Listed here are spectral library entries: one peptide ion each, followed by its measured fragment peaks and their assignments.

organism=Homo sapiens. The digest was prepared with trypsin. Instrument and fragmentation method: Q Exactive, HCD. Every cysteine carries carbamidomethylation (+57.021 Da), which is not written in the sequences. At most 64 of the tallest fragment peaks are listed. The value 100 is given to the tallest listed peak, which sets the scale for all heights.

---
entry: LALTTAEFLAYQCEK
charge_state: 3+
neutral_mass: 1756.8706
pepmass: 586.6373
mz: [121.086, 129.104, 130.087, 136.077, 147.112, 149.083, 157.135, 173.095, 175.120, 185.096, 185.130, 185.168, 187.109, 187.147, 197.131, 199.111, 199.183, 201.126, 207.116, 221.133, 227.106, 233.167, 261.162, 289.166, 292.134, 364.165, 403.188, 436.190, 483.948, 484.281, 516.300, 546.241, 547.215, 551.285, 564.246, 569.301, 571.334, 582.314, 619.376, 630.388, 633.333, 645.337, 676.888, 682.376, 683.359, 698.357, 698.827, 700.395, 716.366, 725.428, 725.918, 727.317, 734.368, 758.454, 773.952, 774.441, 798.355, 829.437, 847.448, 848.470, 911.450, 944.520, 959.514, 1058.504]
y: [11, 19, 8, 61, 15, 6, 26, 6, 14, 7, 25, 16, 10, 12, 7, 12, 20, 10, 8, 6, 11, 9, 6, 10, 6, 11, 6, 33, 6, 8, 64, 7, 21, 7, 25, 11, 6, 7, 36, 8, 7, 7, 9, 11, 12, 7, 15, 19, 6, 40, 26, 67, 9, 12, 32, 22, 100, 11, 11, 6, 23, 13, 12, 10]
ann: [null, "y1-H2O", "y1-NH3", "immonium Y", "y1", null, "a2", "int(TA)", null, null, "b2", null, null, null, null, null, null, null, null, null, null, "int(FL-CO)", "int(FL)", null, "int(YQ)", "y5++", "int(TTAE)", "y3", null, null, null, "y4-H2O", "y4-NH3", null, "y4", null, null, null, null, null, null, null, null, "b7-H2O", null, null, null, "b7", null, null, null, "y5", null, null, null, null, "y6", "b8-H2O", "b8", null, "y7", null, null, "y8"]
Confidence: confident, 99%

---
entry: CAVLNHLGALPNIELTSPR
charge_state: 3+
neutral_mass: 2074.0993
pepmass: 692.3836
mz: [147.116, 159.117, 171.153, 173.131, 175.122, 183.153, 187.111, 191.120, 201.126, 204.084, 205.100, 211.148, 212.105, 215.142, 219.115, 228.140, 229.124, 232.079, 242.192, 273.167, 316.160, 318.185, 331.154, 375.229, 433.232, 446.288, 460.261, 468.748, 488.316, 513.795, 518.826, 541.359, 559.372, 573.346, 633.336, 646.322, 651.329, 675.363, 695.342, 702.387, 743.380, 783.381, 800.402, 815.475, 816.461, 880.461, 901.459, 929.583, 930.003, 930.468, 936.484, 937.476, 938.503, 956.458, 998.530, 1015.503, 1026.563, 1035.628, 1036.636, 1049.569, 1051.550, 1069.529, 1086.538, 1267.704]
y: [18, 16, 17, 23, 17, 17, 22, 42, 34, 20, 26, 17, 36, 18, 32, 25, 16, 24, 54, 15, 15, 61, 21, 86, 15, 30, 33, 18, 28, 24, 18, 30, 100, 44, 15, 27, 20, 17, 15, 63, 50, 20, 46, 37, 15, 30, 23, 28, 22, 33, 55, 23, 23, 31, 15, 22, 70, 20, 28, 50, 15, 15, 24, 17]
ann: [null, null, null, null, "y1", null, null, null, null, "a2", null, null, null, null, null, null, null, "b2", null, null, null, null, "b3", null, "b8++", null, "y4", "b9++", null, "y9++", null, null, null, "y5", null, null, null, null, "b6", "y6", "b14-NH3++", null, null, "y7", "y15++", null, null, null, null, null, "b9", null, null, null, null, null, "y9", null, null, "b10", null, null, null, "y12"]
Confidence: confident, 99%